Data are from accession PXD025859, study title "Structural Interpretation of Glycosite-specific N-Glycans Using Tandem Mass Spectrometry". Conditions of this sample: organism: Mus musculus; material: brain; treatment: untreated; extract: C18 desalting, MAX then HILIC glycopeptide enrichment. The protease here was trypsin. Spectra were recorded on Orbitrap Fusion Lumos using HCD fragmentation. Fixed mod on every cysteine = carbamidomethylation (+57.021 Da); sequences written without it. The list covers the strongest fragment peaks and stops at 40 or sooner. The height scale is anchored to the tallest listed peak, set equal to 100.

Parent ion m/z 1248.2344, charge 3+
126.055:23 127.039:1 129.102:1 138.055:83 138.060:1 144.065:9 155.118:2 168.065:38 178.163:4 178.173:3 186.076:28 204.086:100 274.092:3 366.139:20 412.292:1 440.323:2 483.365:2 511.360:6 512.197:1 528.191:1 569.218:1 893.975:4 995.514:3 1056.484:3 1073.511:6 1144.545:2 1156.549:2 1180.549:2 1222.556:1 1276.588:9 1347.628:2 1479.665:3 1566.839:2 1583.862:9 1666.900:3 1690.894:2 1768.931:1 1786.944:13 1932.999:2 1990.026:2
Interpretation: unidentified
Observed mass: 3741.681 Da